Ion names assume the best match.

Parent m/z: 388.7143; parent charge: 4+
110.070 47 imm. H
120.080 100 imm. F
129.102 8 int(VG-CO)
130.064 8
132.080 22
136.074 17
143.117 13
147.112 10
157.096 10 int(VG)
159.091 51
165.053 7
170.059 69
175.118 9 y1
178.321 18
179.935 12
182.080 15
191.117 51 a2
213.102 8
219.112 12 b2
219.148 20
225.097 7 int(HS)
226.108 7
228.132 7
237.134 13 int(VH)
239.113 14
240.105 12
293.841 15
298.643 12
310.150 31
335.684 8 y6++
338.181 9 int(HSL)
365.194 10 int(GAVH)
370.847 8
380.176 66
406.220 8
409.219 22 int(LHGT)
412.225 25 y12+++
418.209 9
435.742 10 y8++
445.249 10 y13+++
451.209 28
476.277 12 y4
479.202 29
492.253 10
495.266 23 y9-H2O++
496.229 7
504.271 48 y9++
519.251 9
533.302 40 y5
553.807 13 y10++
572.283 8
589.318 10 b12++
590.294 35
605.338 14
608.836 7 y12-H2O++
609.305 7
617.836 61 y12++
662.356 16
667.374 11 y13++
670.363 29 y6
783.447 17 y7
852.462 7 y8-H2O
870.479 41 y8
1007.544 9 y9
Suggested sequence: AFVGAVHSLHGTVTR
Confidence: very strong, 99%
Could also be: none
Elemental formula: C69H110N22O19
Precursor error: -2.4 ppm
Matched intensity: 52%
Bonds covered: 11 of 14
Observed mass: 1550.828 Da

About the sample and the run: Species listed for the study: Yarrowia lipolytica and Rhodotorula toruloides. Conditions of this sample: strain: IFO0880; material: cells; method: label-free data-dependent acquisition, Orbitrap Fusion Lumos. Digestion: trypsin. Method used for fragmentation: HCD.